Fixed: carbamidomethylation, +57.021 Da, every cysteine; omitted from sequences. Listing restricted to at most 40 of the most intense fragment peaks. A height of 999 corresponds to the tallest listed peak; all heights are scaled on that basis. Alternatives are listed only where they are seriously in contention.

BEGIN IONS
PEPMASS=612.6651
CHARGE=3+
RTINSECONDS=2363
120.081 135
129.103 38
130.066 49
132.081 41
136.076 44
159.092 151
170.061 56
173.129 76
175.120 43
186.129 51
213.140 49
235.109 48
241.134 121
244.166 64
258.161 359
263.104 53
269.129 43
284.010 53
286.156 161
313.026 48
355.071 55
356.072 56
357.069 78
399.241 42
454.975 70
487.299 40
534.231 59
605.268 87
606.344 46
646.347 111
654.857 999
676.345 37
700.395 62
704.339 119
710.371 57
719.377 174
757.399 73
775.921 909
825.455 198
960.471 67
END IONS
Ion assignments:
| m/z | ion |
|---|---|
| 175.120 | y1+ +R |
| 487.299 | y4+ +AQL |
| 654.857 | y12++ |
| 719.377 | y13++ +E |
| 775.921 | y14++ +L |
| 825.455 | y15++ +V |
| 286.156 | b2+ +WV |
| 399.241 | b3+ +L |
| 646.347 | y12-NH3++ |
| 710.371 | y13-H2O++ |
| 258.161 | a2+ |
| 159.092 | imm(W) |
Ranked matches:
1. WVLEPPGARDVEAQLR - 90%
Formula: C82H130N24O24; Calculated monoisotopic mass: 1834.9690 Da; Precursor mass error: +2.4 ppm; Protein's organism: Homo sapiens; Residues the ladder does not order: P5-E12, A13-L15

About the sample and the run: The sample is from Homo sapiens. Method used for fragmentation: HCD.